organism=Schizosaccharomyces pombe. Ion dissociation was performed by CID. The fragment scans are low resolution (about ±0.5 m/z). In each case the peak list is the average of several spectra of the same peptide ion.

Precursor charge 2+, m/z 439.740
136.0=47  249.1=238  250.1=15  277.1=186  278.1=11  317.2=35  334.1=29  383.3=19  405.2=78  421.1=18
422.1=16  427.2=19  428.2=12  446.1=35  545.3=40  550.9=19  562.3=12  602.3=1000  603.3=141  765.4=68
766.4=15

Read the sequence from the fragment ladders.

The 2+ precursor at m/z 439.740 corresponds to a neutral mass of 877.465 Da.

y series | from C-terminus | start H2O + H+ (19.018):
y? 317.2: +298.2 = unidentified residues
y? 446.1: +128.9 = E
y? 545.3: +99.2 = V
y? 602.3: +57.0 = G
y? 765.4: +163.1 = Y
Last y ion to MH+: 113.1 = L/I

The b ladder begins at 1.007 (a proton) and is read from the N-terminus:
b2 277.1: +276.1 = a gap that fits E + F, or E + M(+15.99), or L/I + Y (order open)
b3 334.1: +57.0 = G
b5 562.3: +228.2 = a gap that fits D + L/I, or E + V, or M + P, or N + N (order open)
MH+ minus water minus the last b ion: 298.2 = unidentified residues

So far the sequence reads LYGVE[298.2], with masses in place of the unread parts. L = Leu or Ile.

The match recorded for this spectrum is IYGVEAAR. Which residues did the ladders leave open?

AAR weighs 298.175, for the gap of 298.2.
The peptide's calculated mass is 877.466 Da.

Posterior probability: 99%
Fragment matches: y3 (317.2) | y4 (446.1) | y5 (545.3) | y6 (602.3) | y7 (765.4) | b2 (277.1) | b3 (334.1) | b5 (562.3) | a2 (249.1) | a4 (405.2) | imm Y (136.0) | y6 isotope (603.3) | y7 isotope (766.4)